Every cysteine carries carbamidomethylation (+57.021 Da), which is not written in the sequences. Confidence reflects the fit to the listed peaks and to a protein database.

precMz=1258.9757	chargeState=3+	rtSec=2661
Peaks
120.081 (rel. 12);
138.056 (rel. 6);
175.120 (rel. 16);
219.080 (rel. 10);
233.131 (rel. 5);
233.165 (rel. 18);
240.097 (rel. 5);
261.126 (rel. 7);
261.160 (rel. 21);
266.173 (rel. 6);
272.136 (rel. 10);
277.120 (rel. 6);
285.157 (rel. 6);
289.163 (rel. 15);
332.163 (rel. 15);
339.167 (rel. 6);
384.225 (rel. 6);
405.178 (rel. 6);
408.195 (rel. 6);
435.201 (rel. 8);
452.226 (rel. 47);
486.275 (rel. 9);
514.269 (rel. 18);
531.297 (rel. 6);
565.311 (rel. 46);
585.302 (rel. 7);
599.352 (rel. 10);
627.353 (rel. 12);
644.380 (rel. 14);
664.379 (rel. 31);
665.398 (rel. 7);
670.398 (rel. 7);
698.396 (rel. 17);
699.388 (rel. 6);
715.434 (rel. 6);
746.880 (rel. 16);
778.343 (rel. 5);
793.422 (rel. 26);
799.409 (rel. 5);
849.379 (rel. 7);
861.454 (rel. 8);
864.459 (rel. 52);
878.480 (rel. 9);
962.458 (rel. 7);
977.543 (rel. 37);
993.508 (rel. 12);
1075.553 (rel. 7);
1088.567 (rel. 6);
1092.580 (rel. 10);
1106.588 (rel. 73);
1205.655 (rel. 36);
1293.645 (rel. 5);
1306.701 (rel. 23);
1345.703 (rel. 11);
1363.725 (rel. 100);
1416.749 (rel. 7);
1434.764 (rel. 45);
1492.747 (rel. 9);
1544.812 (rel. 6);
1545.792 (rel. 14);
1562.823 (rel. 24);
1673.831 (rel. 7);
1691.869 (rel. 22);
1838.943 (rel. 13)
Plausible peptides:
#1 LFVGNLAYDVNSQALAM(ox)LFEQAGTVEIAEVIYNR (99%)
Modifications: oxidation on M17
Matched intensity: 87%
Backbone bonds with an ion: 24 of 33
Measured neutral mass: 3773.905 Da
Fragment ions: 120.08 [imm. F], 175.12 [y1+], 219.08 [int. AM(ox)], 233.13 [int. M(ox)L-CO], 233.17 [a2+], 261.13 [int. M(ox)L], 261.16 [b2+], 272.14 [y2-NH3+], 277.12 [int. FE], 285.16 [int. GNL], 289.16 [y2+], 332.16 [int. LAM(ox)], 384.23 [int. VGNL], 405.18 [int. FEQ], 408.20 [int. M(ox)LF], 435.20 [y3-NH3+], 452.23 [y3+], 514.27 [b5-NH3+], 531.30 [b5+], 565.31 [y4+], 627.35 [b6-NH3+], 644.38 [b6+], 664.38 [y5+], 793.42 [y6+], 861.45 [b8-NH3+], 864.46 [y7+], 878.48 [b8+], 977.54 [y8+], 993.51 [b9+], 1075.55 [b10-NH3+], 1088.57 [y9-H2O+], 1092.58 [b10+], 1106.59 [y9+], 1205.66 [y10+], 1293.65 [b12+], 1306.70 [y11+], 1345.70 [y12-H2O+], 1363.73 [y12+], 1416.75 [y13-H2O+], 1434.76 [y13+], 1492.75 [b14+], 1544.81 [y14-H2O+], 1545.79 [y14-NH3+], 1562.82 [y14+], 1691.87 [y15+], 1838.94 [y16+]

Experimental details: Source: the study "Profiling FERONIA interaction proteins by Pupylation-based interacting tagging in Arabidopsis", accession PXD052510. The analysed material came from Arabidopsis thaliana. The study profiles proteins interacting with the receptor kinase FERONIA in Arabidopsis using pupylation-based proximity tagging (PUP-IT) with FLAG-PupE enrichment. Protoplasts transiently expressing FER-PafA (or PafA alone) and seedlings or flowers of an estradiol-inducible PUP-IT FER transgenic line (estradiol versus DMSO) were analysed in triplicate. Experimental condition: strain: Col-0; extract: anti-FLAG immunoprecipitation of pupylated proteins. Digest: trypsin. Recorded with HCD fragmentation (instrument: Orbitrap Fusion Lumos).